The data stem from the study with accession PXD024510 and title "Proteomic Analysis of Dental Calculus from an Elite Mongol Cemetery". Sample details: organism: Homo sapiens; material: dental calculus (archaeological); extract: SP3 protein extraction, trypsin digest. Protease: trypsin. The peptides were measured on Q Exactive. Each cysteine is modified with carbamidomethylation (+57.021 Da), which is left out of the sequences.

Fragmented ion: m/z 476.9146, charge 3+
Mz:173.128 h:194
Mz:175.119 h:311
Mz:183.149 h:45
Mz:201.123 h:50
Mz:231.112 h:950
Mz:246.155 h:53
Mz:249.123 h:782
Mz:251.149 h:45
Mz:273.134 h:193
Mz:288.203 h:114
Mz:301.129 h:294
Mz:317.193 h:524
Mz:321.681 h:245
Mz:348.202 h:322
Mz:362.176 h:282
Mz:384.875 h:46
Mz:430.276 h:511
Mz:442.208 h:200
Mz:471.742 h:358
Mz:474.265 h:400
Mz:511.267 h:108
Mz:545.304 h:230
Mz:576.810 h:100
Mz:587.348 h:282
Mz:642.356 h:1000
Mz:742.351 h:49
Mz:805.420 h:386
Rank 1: EFPLHYPDLAAR
Match confidence: 0.99
Modified residues: none; Formula: C67H97N17O18; Precursor error: +1.6 ppm; Bonds covered: 9 of 11; Neutral mass: 1427.722 Da; Residues whose order the peaks leave open: E1-F2, P3-L4
Peak assignments:
175.12	y1+
246.16	y2+
249.12	a2+
251.15	int. LH
273.13	int. HY-CO
301.13	int. HY
317.19	y3+
321.68	y6++
348.20	int. PLH
384.88	y10+++
430.28	y4+
471.74	y8++
511.27	int. PLHY
545.30	y5+
576.81	y10++
642.36	y6+
805.42	y7+